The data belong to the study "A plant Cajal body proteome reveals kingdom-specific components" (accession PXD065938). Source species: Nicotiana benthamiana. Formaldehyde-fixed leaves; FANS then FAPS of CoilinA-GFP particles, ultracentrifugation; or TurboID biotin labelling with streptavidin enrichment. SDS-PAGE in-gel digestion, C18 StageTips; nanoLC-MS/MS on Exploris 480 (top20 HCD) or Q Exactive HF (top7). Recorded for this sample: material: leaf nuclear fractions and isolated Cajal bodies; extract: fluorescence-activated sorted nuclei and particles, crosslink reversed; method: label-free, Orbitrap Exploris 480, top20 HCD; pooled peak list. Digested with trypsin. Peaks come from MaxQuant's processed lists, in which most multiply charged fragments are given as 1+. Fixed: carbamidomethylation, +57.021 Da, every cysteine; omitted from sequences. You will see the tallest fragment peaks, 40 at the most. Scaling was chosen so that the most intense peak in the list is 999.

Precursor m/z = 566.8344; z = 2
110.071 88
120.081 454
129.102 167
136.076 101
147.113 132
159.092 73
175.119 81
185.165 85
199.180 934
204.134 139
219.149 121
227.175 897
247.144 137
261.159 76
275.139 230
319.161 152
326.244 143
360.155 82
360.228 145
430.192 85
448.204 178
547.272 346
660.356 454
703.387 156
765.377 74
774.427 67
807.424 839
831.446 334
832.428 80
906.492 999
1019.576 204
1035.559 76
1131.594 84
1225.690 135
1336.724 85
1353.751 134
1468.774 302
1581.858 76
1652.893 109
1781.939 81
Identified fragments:
  147.113 y1
  204.134 y2
  319.161 y3
  448.204 y4
  547.272 y5
  660.356 y6
  807.424 y7
  906.492 y8
  1019.576 y9
  227.175 b2
  326.244 b3
  129.102 y1-H2O
  430.192 y4-H2O
  199.180 a2
  219.149 internal VF-CO
  247.144 internal VF
  261.159 internal FI
  360.228 internal LVF
  120.081 F immonium
Matches:
1. ILVFIVEDGK (firm)
PTMs: none
Theoretical neutral mass: 1131.6540 Da